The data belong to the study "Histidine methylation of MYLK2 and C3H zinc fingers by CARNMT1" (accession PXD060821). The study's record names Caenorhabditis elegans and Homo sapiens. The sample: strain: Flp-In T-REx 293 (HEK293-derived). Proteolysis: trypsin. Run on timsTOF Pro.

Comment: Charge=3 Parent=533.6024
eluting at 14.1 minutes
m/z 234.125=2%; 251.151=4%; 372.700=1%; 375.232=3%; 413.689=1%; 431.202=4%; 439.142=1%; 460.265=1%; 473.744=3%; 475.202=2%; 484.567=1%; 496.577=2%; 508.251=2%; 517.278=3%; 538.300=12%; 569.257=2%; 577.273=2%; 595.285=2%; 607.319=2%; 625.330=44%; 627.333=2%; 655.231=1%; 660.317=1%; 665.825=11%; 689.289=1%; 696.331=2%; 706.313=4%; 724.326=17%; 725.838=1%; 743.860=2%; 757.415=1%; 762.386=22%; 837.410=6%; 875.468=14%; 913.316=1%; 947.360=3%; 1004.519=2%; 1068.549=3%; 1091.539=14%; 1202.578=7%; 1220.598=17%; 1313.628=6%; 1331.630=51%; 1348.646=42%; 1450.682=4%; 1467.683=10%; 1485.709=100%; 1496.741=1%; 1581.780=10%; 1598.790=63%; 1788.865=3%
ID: IHQESELHSYLSR [secure]
Mods: none
Calculated mass: 1597.7849 Da
Error: +0.3 ppm
From protein: E3 ubiquitin-protein ligase CHIP (STUB1, Q9UNE7)
Location: 155-167
Organism: Homo sapiens
Precursor neutral mass: 1597.785 Da
Residues the ladder does not order: L11-R13
Explained peaks:
* 251.151 = b2
* 372.700 = y6-H2O++
* 375.232 = y3
* 508.251 = b4
* 538.300 = y4
* 577.273 = b5-H2O
* 595.285 = b5
* 607.319 = y5-H2O
* 625.330 = y5
* 660.317 = b11-H2O++
* 665.825 = y11-H2O++
* 696.331 = a6
* 706.313 = b6-H2O
* 724.326 = b6
* 762.386 = y6
* 837.410 = b7
* 875.468 = y7
* 1004.519 = y8
* 1091.539 = y9
* 1202.578 = y10-H2O
* 1220.598 = y10
* 1331.630 = y11-NH3
* 1348.646 = y11
* 1467.683 = y12-H2O
* 1485.709 = y12
* 1598.790 = precursor